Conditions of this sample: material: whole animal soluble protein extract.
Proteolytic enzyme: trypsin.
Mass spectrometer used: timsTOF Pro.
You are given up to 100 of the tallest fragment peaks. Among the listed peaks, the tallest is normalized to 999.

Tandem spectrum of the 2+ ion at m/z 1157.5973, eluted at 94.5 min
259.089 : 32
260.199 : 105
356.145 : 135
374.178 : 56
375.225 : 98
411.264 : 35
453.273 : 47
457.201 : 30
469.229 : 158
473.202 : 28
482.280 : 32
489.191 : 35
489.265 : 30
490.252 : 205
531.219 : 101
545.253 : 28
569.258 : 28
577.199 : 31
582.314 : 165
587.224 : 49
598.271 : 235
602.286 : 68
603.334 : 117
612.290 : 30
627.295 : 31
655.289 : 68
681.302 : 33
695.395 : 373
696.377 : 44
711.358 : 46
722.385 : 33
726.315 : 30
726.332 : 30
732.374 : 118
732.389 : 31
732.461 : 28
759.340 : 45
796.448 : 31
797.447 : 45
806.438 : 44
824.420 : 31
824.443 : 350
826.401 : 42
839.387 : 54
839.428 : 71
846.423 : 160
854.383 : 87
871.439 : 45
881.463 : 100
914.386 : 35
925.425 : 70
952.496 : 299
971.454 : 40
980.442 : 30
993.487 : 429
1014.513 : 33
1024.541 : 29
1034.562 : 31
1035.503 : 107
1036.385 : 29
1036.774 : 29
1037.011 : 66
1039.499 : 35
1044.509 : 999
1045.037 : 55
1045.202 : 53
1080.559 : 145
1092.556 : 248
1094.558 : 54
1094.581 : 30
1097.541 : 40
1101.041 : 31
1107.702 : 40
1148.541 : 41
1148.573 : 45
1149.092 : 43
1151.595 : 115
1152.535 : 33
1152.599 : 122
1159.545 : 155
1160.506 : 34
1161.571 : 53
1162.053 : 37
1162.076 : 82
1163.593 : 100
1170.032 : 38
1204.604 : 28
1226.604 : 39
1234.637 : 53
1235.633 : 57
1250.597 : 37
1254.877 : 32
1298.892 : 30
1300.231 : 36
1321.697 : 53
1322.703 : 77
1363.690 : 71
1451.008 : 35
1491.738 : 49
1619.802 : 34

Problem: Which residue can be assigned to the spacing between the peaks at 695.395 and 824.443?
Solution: The interval measures 129.048 and matches glutamate (E), residue mass 129.043.

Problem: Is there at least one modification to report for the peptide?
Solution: No, nothing to report.

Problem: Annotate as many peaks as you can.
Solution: {"y2": 260.199, "internal PEE": 356.145, "y3": 375.225, "b4": 453.273, "internal LPEE": 469.229, "y4": 490.252, "b5": 582.314, "internal PEEIE": 598.271, "y5": 603.334, "b6": 695.395, "y6": 732.374, "a7": 796.448, "b7-H2O": 806.438, "b7": 824.443, "y7": 846.423, "b8": 881.463, "b9": 952.496, "y8": 993.487, "y19-H2O++": 1035.503, "y19++": 1044.509, "b10": 1080.559, "y9": 1092.556, "y20++": 1101.041, "p-H2O++": 1148.573, "p-NH3++": 1149.092, "b11": 1151.595, "b11 iso1": 1152.599, "y10": 1163.593, "b12-H2O": 1204.604, "y11": 1234.637, "y11 iso1": 1235.633, "b13": 1321.697, "b13 iso1": 1322.703, "y15": 1619.802}

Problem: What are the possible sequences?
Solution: LLPEEIEGAQAAVFNEIDDLK, very strong

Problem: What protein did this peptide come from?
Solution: Alpha-MPP (XAT740_LOCUS28119, A0A815CQA8, Adineta ricciae), residues 348 to 368 (other genes whose proteins hold it: 2).